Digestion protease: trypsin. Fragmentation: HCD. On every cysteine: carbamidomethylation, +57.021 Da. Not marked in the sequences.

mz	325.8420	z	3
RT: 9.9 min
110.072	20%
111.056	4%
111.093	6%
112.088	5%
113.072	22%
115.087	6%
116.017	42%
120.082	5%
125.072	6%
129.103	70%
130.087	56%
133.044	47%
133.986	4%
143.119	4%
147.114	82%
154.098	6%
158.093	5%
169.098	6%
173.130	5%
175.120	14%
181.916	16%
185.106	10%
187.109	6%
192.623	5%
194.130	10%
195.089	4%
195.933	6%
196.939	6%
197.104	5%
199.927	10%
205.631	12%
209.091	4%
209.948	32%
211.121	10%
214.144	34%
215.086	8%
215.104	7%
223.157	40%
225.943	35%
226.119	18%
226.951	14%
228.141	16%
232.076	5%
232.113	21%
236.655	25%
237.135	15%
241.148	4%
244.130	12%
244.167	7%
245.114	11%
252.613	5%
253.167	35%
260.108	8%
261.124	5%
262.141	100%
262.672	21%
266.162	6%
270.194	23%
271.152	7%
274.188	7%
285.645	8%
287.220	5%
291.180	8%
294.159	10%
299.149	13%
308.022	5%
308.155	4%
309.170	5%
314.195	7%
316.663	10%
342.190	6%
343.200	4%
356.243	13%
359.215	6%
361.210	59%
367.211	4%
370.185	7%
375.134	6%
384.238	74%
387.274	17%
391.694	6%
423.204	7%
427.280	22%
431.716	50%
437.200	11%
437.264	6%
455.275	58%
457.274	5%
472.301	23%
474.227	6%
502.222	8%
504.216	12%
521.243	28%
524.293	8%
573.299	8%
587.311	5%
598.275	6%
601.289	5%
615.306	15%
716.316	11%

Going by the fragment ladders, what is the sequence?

From precursor m/z 325.8420 and charge 3+, the neutral mass comes to 974.504 Da.

From the C-terminus, the y series, with water plus one proton (19.018) as its origin:
y1 147.114: +128.096 = K
y2 262.141: +115.027 = D
y3 361.210: +99.069 = V
y4 521.243: +160.033 = C(+57.02)
Difference between MH+ and the last y ion: 454.27 = residues left unassigned

b ladder as read from the N-terminus, with a proton (1.007) as the base:
b2 270.194: +269.187 = maybe L/I + R; order not shown
b3 384.238: +114.044 = N
b4 455.275: +71.037 = A
b5 615.306: +160.031 = C(+57.02)
How far from the last b ion to MH+ minus water? 342.19 = maybe R + W; order not shown

From these steps alone: (269.187 Da)NACVDK.

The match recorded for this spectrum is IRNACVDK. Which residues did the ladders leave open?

269.187 = IR (calculated 269.185)
Total: 974.497 Da calculated, 974.504 Da from the precursor.

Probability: 99%
Marked peaks: 147.114 = y1, 262.141 = y2, 361.210 = y3, 521.243 = y4, 261.124 = y4^2, 431.716 = y7^2, 270.194 = b2, 384.238 = b3, 192.623 = b3^2, 455.275 = b4, 228.141 = b4^2, 615.306 = b5, 308.155 = b5^2, 129.103 = y1-H2O, 130.087 = y1-NH3, 244.130 = y2-H2O, 245.114 = y2-NH3, 343.200 = y3-H2O, 504.216 = y4-NH3, 252.613 = y4-NH3^2, 423.204 = y7-NH3^2, 253.167 = b2-NH3, 367.211 = b3-NH3, 437.264 = b4-H2O, 598.275 = b5-NH3, 299.149 = b5-H2O^2, 356.243 = a3, 427.280 = a4, 587.311 = a5, 187.109 = VD-CO internal, 215.104 = VD internal, 232.076 = AC internal, 232.113 = CV-CO internal, 260.108 = CV internal, 271.152 = RN internal, 342.190 = RNA internal, 375.134 = CVD internal, 502.222 = RNAC internal, 112.088 = imm(R-NH3), 133.044 = imm(C(cam))